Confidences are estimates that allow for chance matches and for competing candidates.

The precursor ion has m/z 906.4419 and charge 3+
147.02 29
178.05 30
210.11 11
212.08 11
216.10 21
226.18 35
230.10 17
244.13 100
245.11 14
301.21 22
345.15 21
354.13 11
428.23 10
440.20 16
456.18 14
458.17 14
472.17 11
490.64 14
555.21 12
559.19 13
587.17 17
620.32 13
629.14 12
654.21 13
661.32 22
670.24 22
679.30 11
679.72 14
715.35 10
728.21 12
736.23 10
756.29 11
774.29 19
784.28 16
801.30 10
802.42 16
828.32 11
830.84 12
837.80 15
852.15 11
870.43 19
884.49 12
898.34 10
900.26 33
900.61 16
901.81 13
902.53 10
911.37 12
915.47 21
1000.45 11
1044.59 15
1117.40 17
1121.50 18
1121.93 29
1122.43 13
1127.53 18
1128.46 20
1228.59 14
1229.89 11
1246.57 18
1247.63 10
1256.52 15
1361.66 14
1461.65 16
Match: KTSQLTDHSEETNSDELSKELTPK - 99%
Modified residues: none
Calculated monoisotopic mass: 2716.3039 Da
Matched intensity: 54%
Observed mass: 2716.304 Da
Residues the ladder does not order: K1-T2, Q4-D7, S9-E10, S14-D15
Assigned peaks: 147.02 (y1), 212.08 (b2-H2O), 226.18 (y2-H2O), 230.10 (b2), 244.13 (y2), 345.15 (y3), 440.20 (y4-H2O), 456.18 (b8++), 458.17 (y4), 587.17 (y5), 670.24 (b12-H2O++), 679.72 (b12++), 715.35 (y6), 736.23 (b13++), 756.29 (b7-H2O), 774.29 (b7), 801.30 (y21+++), 802.42 (y7), 828.32 (b15-H2O++), 837.80 (b15++), 900.26 (parent-H2O+++), 911.37 (b8), 915.47 (y8), 1044.59 (y9), 1121.50 (b20-H2O++), 1127.53 (b10), 1246.57 (y11), 1247.63 (y11 M+1), 1256.52 (b11), 1461.65 (y13)

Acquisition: Digested with trypsin. The fragmentation method was HCD. Fragment masses are of low resolution, good to about 0.5 m/z.